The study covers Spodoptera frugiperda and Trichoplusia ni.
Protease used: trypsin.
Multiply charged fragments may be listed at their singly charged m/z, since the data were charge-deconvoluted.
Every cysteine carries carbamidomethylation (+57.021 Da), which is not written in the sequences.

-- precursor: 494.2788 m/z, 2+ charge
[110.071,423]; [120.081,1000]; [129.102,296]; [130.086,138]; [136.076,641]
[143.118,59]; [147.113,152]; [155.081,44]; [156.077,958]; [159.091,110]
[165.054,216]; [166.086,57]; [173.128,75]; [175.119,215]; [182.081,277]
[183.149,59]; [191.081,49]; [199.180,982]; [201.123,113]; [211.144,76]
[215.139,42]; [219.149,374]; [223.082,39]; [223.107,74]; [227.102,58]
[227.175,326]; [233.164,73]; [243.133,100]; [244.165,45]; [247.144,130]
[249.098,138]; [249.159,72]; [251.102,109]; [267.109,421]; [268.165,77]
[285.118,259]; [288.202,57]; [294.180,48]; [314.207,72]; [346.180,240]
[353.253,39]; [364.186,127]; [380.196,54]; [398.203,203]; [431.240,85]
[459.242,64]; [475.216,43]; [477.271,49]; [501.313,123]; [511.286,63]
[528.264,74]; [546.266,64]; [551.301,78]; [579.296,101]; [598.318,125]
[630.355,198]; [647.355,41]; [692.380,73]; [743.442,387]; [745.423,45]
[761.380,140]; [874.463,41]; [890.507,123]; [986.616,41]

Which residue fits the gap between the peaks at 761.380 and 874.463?
Gap 113.083: leucine or isoleucine (L/I), residue mass 113.084.

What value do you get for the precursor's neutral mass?
The m/z less the proton mass (1.00728), all multiplied by 2, is 986.543 Da.

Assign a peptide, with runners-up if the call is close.
  ILYSILEH (99%)

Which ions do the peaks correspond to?
y1 156.077 | y2 285.118 | y3 398.203 | y4 511.286 | y5 598.318 | y6 761.380 | y7 874.463 | b2 227.175 | b4 477.271 | y2-18 267.109 | y3-18 380.196 | y4-18(2+) 247.144 | a2 199.180 | internal SI-28 173.128 | internal SI 201.123 | internal LE-28 215.139 | internal YS-28 223.107 | internal LE 243.133 | internal YS 251.102 | internal SIL 314.207 | internal LYS 364.186 | Imm-H 110.071 | Imm-Y 136.076

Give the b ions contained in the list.
b2 and b4.